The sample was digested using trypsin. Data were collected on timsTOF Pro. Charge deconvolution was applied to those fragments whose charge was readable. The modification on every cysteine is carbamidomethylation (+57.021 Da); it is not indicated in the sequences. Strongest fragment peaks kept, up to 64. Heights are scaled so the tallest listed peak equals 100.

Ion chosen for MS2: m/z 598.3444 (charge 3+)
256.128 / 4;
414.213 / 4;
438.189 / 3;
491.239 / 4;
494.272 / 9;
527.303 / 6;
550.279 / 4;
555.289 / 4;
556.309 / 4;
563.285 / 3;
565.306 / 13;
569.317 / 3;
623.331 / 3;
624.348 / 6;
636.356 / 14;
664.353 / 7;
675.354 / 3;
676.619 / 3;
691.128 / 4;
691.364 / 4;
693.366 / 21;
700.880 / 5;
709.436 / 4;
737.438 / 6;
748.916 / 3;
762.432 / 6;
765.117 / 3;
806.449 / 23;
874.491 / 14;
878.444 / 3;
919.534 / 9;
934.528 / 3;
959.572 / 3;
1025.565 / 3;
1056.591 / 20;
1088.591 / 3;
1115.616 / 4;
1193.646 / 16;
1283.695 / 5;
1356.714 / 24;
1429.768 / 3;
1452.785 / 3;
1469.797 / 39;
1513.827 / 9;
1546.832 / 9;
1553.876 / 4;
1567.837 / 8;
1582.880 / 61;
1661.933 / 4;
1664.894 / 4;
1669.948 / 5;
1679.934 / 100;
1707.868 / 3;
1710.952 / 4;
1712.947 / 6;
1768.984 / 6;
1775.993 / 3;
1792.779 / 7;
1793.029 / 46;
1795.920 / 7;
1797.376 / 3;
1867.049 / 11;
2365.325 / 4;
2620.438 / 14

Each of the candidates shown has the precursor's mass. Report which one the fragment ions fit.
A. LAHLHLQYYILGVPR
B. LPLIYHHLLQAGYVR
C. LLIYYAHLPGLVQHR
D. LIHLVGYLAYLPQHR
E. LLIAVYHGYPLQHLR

B fits best.

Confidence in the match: confident, 99%
Labelled peaks: 1679.934 -> y14, 1582.880 -> y13, 1793.029 -> parent, 1469.797 -> y12, 1356.714 -> y11, 806.449 -> y7, 693.366 -> y6, 1056.591 -> y9, 1193.646 -> y10, 874.491 -> b7, 565.306 -> y5, 919.534 -> y8, 494.272 -> y4, 737.438 -> b6, 624.348 -> internal-PLIYH, 414.213 -> internal-IYH, 709.436 -> a6, 438.189 -> internal-YHH